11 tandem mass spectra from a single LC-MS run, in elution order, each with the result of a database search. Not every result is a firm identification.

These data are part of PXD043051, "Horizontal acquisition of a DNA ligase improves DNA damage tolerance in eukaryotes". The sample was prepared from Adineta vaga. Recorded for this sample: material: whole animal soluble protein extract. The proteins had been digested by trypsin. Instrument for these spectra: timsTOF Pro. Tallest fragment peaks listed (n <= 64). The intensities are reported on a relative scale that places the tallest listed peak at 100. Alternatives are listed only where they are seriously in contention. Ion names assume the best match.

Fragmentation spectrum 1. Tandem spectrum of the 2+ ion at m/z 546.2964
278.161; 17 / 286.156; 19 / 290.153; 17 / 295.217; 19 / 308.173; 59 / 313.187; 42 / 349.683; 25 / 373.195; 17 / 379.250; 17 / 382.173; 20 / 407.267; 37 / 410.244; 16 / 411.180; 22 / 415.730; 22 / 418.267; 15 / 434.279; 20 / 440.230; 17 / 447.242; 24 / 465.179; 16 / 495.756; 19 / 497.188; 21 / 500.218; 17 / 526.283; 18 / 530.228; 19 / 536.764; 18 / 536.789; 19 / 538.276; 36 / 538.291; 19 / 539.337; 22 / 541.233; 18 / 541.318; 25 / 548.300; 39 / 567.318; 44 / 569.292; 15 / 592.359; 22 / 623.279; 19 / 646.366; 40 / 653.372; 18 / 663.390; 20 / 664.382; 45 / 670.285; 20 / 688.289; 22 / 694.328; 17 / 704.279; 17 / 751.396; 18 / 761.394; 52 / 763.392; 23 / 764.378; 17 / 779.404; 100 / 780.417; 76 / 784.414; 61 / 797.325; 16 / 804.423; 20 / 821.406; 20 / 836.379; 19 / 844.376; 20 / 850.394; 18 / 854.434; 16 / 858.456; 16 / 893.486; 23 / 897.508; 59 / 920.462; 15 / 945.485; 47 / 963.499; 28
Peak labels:
308.173  b3
313.187  y3
411.180  y4-NH3
646.366  b6-H2O
664.382  b6
761.394  b7-H2O
779.404  b7
784.414  y7
858.456  b8-H2O
897.508  y8
945.485  b9
Peptide: GHLDKLDPS[Dehydrated]K
P(correct): 35%
Competing matches: anything else (65%)

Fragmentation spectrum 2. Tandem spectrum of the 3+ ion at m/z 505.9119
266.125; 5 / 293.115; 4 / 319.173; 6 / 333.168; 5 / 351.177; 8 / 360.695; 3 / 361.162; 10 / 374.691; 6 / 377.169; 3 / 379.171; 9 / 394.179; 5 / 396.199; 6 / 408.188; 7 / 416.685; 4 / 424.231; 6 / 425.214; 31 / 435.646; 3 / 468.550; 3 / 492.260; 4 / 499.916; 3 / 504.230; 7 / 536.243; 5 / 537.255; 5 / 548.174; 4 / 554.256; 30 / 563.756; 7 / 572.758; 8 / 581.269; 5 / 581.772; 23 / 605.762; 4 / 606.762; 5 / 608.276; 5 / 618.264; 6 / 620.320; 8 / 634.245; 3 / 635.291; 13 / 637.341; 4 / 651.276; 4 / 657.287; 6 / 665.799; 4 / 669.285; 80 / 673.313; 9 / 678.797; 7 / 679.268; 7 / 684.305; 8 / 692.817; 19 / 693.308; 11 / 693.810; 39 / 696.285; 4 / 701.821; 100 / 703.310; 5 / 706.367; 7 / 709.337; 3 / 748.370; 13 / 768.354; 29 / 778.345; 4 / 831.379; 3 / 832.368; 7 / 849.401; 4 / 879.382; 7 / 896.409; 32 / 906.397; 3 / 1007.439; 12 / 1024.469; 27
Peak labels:
266.125  internal HQ
293.115  internal EY
374.691  b7++
379.171  internal GT[Dehydrated]TH
408.188  y3-NH3
424.231  b8++
425.214  y3
492.260  b5
499.916  parent-H2O+++
504.230  y8-NH3++
536.243  y4-H2O
537.255  b10-H2O++
554.256  y4
572.758  y9-NH3++
581.269  y9++
620.320  b6
651.276  y5-H2O
669.285  y5
673.313  y11++
692.817  y12-H2O++
693.308  y12-NH3++
701.821  y12++
748.370  b7
768.354  y6
879.382  y7-NH3
896.409  y7
1007.439  y8-NH3
1024.469  y8
Peptide: LGT[Dehydrated]THQQVDEYSR
P(correct): 45%
Competing matches: LGTT[Dehydrated]HQQVDEYSR (45%)
Positional isomers that this scan does not fully resolve.

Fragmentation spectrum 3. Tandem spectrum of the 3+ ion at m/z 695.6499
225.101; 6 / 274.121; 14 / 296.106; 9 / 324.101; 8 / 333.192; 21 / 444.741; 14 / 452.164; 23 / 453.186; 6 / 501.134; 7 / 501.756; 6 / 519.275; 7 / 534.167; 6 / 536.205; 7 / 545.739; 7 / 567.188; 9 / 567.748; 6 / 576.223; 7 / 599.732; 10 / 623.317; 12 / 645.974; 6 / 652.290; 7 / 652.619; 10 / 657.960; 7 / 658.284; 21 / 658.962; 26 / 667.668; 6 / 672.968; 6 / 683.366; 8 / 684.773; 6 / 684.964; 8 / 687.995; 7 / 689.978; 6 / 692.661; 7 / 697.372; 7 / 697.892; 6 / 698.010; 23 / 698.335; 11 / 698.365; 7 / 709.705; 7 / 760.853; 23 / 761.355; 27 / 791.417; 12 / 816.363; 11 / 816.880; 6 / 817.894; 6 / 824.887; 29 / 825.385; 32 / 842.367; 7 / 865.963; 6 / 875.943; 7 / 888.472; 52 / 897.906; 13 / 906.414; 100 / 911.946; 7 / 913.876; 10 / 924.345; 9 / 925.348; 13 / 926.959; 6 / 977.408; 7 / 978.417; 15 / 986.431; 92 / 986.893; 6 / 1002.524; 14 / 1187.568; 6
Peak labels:
274.121  b2
296.106  internal C[Carbamidomethyl]Y-CO
324.101  internal C[Carbamidomethyl]Y
333.192  y2
444.741  y6++
452.164  internal C[Carbamidomethyl]YQ
501.756  y7++
519.275  y3
567.188  internal YQC[Carbamidomethyl]D
623.317  y9++
689.978  parent-NH3+++
760.853  y11++
761.355  y11++ isotope
791.417  y5
816.363  y12-NH3++
824.887  y12++
825.385  y12++ isotope
888.472  y6
897.906  y13-NH3++
906.414  y13++
977.408  y14-H2O++
986.431  y14++
1002.524  y7
Peptide: IC[Carbamidomethyl]YQC[Carbamidomethyl]DDKNPSK[Carbamidomethyl]WWK
P(correct): 75%
Competing matches: anything else (25%)

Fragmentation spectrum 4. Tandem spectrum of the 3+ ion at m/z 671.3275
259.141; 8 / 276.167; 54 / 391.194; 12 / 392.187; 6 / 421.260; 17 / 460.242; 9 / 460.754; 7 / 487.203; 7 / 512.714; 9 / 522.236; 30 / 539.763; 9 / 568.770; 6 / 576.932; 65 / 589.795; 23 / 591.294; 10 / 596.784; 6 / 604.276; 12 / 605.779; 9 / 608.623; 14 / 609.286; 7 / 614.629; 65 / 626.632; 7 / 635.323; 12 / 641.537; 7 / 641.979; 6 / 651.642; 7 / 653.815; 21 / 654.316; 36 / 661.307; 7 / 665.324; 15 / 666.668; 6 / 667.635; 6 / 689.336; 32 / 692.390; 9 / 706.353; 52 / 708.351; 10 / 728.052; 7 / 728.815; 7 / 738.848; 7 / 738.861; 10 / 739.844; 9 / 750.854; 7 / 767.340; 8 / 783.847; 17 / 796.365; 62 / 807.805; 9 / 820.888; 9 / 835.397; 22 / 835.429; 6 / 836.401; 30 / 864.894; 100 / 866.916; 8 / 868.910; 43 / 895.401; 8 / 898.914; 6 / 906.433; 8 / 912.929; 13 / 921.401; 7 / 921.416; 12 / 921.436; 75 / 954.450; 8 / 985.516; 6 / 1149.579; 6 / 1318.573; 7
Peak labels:
259.141  y2-NH3
276.167  y2
391.194  y3
421.260  b4
522.236  y4
539.763  b9++
576.932  y14+++
614.629  y15+++
635.323  y5
653.815  b11++
665.324  parent-H2O+++
689.336  b12++
692.390  b6
706.353  y6
738.848  y12++
796.365  y13++
835.397  y7
864.894  y14++
868.910  b15++
912.929  y15-NH3++
921.436  y15++
Peptide: AVIHDRPEC[Carbamidomethyl]VEALMDSR[Methyl]
P(correct): 85%
Competing matches: anything else (15%)
Share of listed intensity explained: 64%; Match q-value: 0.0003; Order not shown by the fragments: A1-V2, P7-C9, S16-R17

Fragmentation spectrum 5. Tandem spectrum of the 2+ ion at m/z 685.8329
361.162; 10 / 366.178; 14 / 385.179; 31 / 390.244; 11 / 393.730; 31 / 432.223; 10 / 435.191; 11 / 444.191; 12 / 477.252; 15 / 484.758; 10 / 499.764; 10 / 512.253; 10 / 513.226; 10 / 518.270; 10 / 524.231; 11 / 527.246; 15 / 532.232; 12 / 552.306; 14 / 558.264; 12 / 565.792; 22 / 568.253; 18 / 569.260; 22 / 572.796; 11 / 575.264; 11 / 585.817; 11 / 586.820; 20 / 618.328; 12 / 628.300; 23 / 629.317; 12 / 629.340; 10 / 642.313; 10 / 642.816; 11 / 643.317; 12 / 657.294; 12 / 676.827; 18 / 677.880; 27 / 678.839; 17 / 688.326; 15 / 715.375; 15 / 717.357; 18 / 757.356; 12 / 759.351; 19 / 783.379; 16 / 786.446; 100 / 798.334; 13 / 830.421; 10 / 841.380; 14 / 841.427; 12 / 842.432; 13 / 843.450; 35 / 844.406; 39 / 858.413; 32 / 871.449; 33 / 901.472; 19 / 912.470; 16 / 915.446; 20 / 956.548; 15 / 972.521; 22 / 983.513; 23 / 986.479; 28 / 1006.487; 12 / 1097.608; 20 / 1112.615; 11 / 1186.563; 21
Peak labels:
512.253  y4
628.300  b6
676.827  parent-NH3++
759.351  b7
830.421  a8
841.380  b8-NH3
858.413  b8
Peptide: RAGIDDMVFMSK isolated at M+1
P(correct): 45%
Competing matches: anything else (55%)

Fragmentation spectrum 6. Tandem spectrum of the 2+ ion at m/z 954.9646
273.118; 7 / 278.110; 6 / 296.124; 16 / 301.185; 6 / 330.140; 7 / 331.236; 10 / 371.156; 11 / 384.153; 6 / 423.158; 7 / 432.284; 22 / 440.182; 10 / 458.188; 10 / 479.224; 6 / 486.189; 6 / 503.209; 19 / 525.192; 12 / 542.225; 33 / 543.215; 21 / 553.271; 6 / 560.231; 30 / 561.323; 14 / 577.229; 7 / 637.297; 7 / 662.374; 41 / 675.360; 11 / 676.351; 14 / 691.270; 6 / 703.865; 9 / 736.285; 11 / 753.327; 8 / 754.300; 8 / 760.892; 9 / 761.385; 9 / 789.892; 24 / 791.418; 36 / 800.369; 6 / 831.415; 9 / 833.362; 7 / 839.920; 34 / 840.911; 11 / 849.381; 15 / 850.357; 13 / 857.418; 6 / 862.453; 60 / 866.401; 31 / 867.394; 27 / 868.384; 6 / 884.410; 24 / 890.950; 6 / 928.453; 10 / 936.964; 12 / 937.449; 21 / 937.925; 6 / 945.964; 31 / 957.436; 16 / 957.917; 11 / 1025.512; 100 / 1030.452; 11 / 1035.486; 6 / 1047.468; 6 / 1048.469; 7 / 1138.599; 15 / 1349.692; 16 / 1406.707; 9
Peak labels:
273.118  internal NTG
331.236  y3
432.284  y4
486.189  b5-NH3
503.209  b5
542.225  b6-H2O
543.215  b6-NH3
560.231  b6
662.374  y6
675.360  y12++
703.865  y13++
753.327  b8-H2O
754.300  b8-NH3
791.418  y7
862.453  y8
866.401  b9-H2O
867.394  b9-NH3
884.410  b9
945.964  parent-H2O++
1025.512  y9
1030.452  b10-NH3
1047.468  b10
1048.469  b10 isotope
1138.599  y10
1349.692  y12
1406.707  y13
Peptide: E[Methyl]NTGSGPNIYAESE[Methyl]TIAK
P(correct): 70%
Competing matches: E[Methyl]NTGSGPNIYAE[Methyl]SETIAK (5%); anything else (25%)
Positional isomers that this scan does not fully resolve.

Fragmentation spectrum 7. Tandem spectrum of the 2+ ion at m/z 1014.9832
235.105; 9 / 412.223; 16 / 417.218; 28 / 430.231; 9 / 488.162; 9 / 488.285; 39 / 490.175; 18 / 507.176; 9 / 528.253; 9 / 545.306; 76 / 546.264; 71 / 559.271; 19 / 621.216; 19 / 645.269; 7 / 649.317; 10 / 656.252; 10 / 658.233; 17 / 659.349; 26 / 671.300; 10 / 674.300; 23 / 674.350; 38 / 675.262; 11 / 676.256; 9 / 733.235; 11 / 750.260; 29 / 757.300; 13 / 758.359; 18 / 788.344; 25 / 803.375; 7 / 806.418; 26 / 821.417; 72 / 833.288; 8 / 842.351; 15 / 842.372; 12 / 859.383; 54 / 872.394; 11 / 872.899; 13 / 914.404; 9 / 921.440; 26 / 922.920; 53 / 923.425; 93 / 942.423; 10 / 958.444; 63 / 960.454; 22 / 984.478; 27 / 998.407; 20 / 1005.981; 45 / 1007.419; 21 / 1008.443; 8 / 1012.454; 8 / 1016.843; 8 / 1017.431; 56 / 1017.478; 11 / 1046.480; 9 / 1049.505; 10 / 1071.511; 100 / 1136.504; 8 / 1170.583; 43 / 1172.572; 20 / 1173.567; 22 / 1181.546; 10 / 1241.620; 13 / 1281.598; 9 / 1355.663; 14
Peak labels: nothing assigned
Peptide: none found

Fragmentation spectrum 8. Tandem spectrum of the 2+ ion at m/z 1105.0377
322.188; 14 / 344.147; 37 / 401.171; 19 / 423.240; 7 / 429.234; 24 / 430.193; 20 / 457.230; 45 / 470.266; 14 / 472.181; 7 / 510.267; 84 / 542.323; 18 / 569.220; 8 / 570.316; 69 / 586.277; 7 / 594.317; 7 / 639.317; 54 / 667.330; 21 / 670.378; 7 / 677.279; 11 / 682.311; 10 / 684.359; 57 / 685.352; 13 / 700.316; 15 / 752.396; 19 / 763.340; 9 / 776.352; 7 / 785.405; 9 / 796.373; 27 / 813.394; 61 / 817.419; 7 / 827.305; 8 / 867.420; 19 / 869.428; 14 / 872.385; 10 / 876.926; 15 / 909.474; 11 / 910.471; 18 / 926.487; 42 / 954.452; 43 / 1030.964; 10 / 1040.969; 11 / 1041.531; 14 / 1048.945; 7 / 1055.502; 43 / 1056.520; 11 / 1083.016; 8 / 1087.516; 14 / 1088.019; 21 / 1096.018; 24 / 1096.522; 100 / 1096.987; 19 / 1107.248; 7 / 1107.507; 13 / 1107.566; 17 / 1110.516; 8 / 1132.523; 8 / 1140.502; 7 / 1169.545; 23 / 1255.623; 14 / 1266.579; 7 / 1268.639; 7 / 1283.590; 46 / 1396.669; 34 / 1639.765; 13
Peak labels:
322.188  y2
344.147  b3
423.240  y3
429.234  a4
457.230  b4
470.266  internal IINE
510.267  y4
542.323  a5
570.316  b5
639.317  y5
667.330  b6-NH3
684.359  b6
752.396  y6
785.405  a7
796.373  b7-NH3
813.394  b7
867.420  y7
876.926  y15++
926.487  b8
954.452  y8
1055.502  y9
1096.522  parent-NH3++
1169.545  y10
1255.623  b11
1266.579  y11-NH3
1283.590  y11
1396.669  y12
1639.765  y14
Peptide: LDDIINELNNTSDLESTFR
P(correct): 75%
Competing matches: anything else (25%)

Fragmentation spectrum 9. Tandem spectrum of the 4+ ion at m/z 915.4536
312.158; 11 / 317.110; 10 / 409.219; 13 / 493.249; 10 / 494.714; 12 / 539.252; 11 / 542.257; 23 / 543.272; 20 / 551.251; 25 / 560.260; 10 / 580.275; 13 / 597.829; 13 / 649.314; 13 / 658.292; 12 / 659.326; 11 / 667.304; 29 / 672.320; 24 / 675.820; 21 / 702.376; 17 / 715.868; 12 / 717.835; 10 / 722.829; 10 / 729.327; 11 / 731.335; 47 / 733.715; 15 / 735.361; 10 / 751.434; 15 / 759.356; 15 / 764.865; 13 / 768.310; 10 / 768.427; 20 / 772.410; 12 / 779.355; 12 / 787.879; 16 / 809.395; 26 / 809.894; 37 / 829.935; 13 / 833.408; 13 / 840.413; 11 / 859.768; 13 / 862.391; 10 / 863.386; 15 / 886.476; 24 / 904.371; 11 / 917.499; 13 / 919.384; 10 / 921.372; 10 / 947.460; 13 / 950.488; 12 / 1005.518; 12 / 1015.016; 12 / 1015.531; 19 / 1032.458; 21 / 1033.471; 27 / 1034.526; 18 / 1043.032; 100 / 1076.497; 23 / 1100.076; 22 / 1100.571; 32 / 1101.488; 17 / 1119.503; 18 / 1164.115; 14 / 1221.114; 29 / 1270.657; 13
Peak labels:
409.219  y3
543.272  b5
658.292  b6
659.326  y11++
702.376  y6
715.868  y12++
833.408  y7
947.460  y8
1076.497  y9
Peptide: KPDTTDSWPAVDQIGQELNMIQLENMGHVSFR isolated at M+2
P(correct): 80%
Competing matches: KPDTTDSWPAVDQIGQELN[Deamidated]MIQLENMGHVSFR isolated at M+1 (5%); anything else (15%)
A deamidated peptide is hard to tell from a heavier isotope of the unmodified one.

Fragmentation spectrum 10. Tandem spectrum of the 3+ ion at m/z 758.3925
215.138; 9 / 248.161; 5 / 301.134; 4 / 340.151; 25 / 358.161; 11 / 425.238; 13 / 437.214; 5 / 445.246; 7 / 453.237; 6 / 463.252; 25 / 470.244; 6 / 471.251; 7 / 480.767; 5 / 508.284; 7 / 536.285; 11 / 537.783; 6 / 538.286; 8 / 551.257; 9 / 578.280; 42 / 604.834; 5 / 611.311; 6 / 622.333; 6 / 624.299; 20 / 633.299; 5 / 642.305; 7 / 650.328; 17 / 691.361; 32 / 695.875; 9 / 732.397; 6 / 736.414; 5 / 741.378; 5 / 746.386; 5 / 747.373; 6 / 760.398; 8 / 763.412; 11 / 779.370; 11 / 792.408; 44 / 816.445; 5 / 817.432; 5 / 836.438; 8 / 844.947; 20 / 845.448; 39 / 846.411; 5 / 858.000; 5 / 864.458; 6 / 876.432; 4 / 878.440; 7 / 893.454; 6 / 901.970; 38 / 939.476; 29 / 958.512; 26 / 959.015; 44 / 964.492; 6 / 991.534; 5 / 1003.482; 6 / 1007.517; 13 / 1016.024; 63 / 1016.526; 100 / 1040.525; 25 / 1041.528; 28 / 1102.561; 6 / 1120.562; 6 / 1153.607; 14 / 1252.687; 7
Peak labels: nothing assigned
Peptide: no reliable match

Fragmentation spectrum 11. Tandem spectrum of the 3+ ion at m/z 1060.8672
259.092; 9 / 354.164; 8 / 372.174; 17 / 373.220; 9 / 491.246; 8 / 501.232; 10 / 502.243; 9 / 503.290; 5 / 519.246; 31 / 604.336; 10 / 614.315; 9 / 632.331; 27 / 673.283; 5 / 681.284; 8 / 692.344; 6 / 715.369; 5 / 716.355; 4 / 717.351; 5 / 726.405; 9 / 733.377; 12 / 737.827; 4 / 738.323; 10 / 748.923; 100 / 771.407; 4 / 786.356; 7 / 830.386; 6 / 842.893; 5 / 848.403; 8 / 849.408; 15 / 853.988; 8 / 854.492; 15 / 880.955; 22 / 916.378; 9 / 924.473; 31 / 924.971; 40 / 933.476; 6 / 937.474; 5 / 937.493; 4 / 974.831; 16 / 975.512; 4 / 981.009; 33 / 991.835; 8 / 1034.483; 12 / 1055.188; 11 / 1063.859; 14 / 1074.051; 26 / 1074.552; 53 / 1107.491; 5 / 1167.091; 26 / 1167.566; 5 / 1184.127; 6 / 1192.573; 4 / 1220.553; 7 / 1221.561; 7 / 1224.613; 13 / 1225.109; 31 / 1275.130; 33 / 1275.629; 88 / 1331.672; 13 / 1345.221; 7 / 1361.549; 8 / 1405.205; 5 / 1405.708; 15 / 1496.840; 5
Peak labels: nothing assigned
Peptide: unidentified